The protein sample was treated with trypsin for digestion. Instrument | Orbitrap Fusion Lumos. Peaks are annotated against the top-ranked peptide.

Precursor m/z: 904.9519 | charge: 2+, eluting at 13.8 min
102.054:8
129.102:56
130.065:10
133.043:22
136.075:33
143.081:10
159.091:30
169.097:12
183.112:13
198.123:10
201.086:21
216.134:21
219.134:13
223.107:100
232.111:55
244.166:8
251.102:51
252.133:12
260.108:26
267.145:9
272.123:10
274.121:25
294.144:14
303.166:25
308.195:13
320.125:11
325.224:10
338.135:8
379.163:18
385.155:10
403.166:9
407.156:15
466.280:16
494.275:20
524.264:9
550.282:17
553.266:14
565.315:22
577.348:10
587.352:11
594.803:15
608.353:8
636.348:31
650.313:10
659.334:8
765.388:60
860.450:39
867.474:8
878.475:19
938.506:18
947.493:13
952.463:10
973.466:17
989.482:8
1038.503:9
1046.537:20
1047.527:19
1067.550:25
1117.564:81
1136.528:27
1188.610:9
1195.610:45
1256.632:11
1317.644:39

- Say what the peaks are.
  y2 (219.134), y3 (379.163), y11 (1256.632), b2 (251.102), b3 (338.135), b5 (553.266), b6 (650.313), b8 (860.450), b9 (1046.537), b10 (1117.564), b11 (1188.610), b11++ (594.803), b12 (1317.644), b12++ (659.334), y1-H2O (102.054), b3-H2O (320.125), b4-H2O (407.156), b10-H2O++ (550.282), a2 (223.107), int(AA) (143.081), int(SK-H2O) (198.123), int(AE) (201.086), int(SK) (216.134), int(C(+57.02)V-CO) (232.111), int(C(+57.02)V) (260.108), int(AAE) (272.123), int(LC(+57.02)) (274.121), int(SSK) (303.166), int(PPL) (308.195), int(ELC(+57.02)-H2O) (385.155), int(ELC(+57.02)) (403.166), int(PPLW) (494.275), int(PPLWA) (565.315), int(PPLWAA) (636.348), imm C(cam) (133.043), imm Y (136.075), imm W (159.091)

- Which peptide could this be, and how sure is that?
  SYSSKPPLWAAELC(+57.02)VT
P(correct): 99%

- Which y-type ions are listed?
  y2, y3 and y11.